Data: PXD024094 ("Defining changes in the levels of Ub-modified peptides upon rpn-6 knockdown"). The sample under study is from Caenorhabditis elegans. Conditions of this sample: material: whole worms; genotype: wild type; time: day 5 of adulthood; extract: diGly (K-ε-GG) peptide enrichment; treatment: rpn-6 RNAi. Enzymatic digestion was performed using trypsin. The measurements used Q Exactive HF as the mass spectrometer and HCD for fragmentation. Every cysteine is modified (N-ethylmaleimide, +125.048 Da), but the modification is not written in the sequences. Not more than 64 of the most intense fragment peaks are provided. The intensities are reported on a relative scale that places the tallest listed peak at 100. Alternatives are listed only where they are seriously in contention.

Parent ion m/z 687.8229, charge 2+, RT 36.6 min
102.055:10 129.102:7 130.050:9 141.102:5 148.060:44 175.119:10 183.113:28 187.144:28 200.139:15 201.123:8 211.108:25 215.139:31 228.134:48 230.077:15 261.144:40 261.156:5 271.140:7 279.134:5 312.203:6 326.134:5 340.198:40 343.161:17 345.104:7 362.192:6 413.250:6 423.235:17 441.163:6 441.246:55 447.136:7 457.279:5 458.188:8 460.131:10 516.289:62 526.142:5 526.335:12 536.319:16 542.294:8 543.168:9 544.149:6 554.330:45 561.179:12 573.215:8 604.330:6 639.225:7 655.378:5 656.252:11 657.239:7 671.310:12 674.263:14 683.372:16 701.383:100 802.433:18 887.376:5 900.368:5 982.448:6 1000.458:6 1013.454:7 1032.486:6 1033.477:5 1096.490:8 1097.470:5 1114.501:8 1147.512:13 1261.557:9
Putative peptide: INDDDTPK[GG]TLE
Assignment confidence: 99%
PTMs: a diglycine remnant of ubiquitin on K8
Molecular formula: C56H91N15O25
Mass error: +0.1 ppm
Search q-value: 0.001
Protein: Small ubiquitin-related modifier (smo-1, P55853)
Residues: 64-74
Cleavage: one end was not made by the enzyme
Explained peaks: y5 = 701.383, int. TPK[GG] = 441.246, b2 = 228.134, int. PK[GG]TL = 554.330, y1 = 148.060, y2 = 261.144, int. PK[GG] = 340.198, int. TL = 215.139, int. TL-CO = 187.144, b2-NH3 = 211.108, y6 = 802.433, int. TPK[GG]-H2O = 423.235, b3 = 343.161, y5-H2O = 683.372, a2 = 200.139, int. ND = 230.077, b6 = 674.263, y9 = 1147.512, b6-H2O = 656.252, Imm-E = 102.055, int. NDDD = 460.131, y1-H2O = 130.050, y10 = 1261.557, b9-H2O = 1096.490, b5 = 573.215, b9 = 1114.501, int. TPK[GG]T = 542.294, b4 = 458.188, b6-NH3 = 657.239, int. NDD = 345.104, int. DDDT = 447.136, b8 = 1013.454, y4 = 604.330, b4-NH3 = 441.163, y8 = 1032.486, y3 = 362.192, int. PK[GG]-CO = 312.203, int. K[GG]TL = 457.279, b3-NH3 = 326.134, b9-NH3 = 1097.470